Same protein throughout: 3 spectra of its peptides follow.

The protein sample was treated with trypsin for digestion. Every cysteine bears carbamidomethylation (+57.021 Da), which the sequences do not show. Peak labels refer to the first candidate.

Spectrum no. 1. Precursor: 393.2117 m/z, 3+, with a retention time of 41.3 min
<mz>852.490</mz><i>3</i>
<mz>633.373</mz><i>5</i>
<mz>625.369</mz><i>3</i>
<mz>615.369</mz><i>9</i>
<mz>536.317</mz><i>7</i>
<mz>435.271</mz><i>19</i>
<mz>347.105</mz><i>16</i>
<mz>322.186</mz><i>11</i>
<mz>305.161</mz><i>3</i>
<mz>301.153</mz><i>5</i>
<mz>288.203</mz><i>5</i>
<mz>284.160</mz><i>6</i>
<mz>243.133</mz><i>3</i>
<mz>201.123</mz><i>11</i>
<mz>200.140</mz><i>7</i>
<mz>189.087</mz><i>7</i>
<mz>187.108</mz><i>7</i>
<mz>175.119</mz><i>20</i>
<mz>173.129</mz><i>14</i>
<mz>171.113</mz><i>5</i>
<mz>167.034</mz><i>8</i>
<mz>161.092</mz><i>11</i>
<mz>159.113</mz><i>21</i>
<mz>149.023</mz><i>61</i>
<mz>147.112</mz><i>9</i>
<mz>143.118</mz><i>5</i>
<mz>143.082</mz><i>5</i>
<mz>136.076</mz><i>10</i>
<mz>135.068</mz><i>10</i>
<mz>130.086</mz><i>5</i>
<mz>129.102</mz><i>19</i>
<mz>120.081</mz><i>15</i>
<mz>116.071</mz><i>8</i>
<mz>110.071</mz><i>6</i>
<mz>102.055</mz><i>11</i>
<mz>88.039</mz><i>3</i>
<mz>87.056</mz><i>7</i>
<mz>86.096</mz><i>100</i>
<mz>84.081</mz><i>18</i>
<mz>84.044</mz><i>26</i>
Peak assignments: y1 +R 175.119 | y2 +F 322.186 | y3 +L 435.271 | y4 +T 536.317 | y5 +P 633.373 | b2 +TS 189.087 | y2-NH3 305.161 | b3-H2O 284.160 | a2 161.092 | SL-CO internal 173.129 | SL internal 201.123 | LE internal 243.133 | immonium E-H2O 84.044 | immonium L/I 86.096 | immonium N 87.056 | immonium E 102.055 | immonium F 120.081
Peptide call: TSLENPTLFR [confident]

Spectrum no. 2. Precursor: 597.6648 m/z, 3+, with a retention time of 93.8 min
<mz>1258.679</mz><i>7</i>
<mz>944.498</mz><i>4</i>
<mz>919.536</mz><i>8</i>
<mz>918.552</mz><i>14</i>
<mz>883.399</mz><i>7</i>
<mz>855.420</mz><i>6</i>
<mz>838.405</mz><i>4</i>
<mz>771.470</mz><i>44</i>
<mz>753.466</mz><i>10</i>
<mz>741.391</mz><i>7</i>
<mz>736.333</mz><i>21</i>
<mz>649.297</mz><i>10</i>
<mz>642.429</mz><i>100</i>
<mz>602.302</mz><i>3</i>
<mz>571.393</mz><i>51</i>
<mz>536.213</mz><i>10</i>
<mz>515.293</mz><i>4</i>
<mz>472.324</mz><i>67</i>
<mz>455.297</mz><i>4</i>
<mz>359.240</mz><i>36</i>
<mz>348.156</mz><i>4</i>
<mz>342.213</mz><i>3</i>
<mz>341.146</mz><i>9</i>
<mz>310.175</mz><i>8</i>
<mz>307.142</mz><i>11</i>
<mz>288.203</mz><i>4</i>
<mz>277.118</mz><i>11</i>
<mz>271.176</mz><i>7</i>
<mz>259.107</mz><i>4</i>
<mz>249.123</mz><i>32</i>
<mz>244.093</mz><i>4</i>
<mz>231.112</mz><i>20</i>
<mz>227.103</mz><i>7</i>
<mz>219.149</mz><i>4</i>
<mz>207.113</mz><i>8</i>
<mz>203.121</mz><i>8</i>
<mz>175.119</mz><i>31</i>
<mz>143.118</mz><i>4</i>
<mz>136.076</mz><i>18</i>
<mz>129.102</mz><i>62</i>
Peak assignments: y1 +R 175.119 | y2 +L 288.203 | y3 +A 359.240 | y4 +L 472.324 | y5 +V 571.393 | y6 +A 642.429 | y7 +E 771.470 | y11 1258.679 | b2 +EF 277.118 | y2-NH3 271.176 | y3-NH3 342.213 | y4-NH3 455.297 | y7-H2O 753.466 | b2-H2O 259.107 | b4-H2O 515.293 | b6-H2O 741.391 | a2 249.123 | PE internal 227.103 | EN internal 244.093 | PEN internal 341.146 | FEA internal 348.156
Peptide call: EFKKPENFEAVLALR [confident]

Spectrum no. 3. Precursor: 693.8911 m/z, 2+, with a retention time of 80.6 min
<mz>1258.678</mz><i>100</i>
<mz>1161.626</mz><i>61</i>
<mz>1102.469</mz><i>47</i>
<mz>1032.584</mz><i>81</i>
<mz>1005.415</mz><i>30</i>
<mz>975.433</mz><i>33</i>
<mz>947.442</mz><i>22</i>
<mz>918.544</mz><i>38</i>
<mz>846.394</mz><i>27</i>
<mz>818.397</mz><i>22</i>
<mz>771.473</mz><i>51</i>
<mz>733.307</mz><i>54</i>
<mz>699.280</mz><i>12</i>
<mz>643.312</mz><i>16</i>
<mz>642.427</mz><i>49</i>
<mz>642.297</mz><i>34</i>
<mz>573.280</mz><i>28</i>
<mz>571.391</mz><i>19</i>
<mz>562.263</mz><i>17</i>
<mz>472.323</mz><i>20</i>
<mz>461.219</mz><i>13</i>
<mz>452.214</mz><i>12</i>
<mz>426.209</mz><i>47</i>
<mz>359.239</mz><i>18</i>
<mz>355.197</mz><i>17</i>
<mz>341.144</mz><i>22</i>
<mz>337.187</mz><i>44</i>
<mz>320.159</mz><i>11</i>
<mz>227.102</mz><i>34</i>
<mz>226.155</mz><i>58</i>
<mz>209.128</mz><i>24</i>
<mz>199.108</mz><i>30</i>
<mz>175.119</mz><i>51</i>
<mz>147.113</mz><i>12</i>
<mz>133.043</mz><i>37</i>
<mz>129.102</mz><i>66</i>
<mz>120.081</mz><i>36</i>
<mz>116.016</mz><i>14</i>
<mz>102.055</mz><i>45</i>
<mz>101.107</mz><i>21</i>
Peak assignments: y1 +R 175.119 | y3 +AL 359.239 | y4 +L 472.323 | y5 +V 571.391 | y6 +A 642.427 | y7 +E 771.473 | y8 +F 918.544 | y9 +N 1032.584 | y10 +E 1161.626 | y11 +P 1258.678 | b2 +KP 226.155 | b3 +E 355.197 | b2-NH3 209.128 | b3-H2O 337.187 | b4-NH3 452.214 | a1 101.107 | PE-CO internal 199.108 | PE internal 227.102 | PEN internal 341.144 | immonium E 102.055 | immonium F 120.081
Peptide call: KPENFEAVLALR [confident]

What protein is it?
Isoleucine--tRNA ligase (ileS, P56456, Helicobacter pylori).

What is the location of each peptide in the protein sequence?
TSLENPTLFR (115-124), EFKKPENFEAVLALR (813-827), KPENFEAVLALR (816-827).

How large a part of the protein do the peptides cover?
25 out of 920 residues (3%).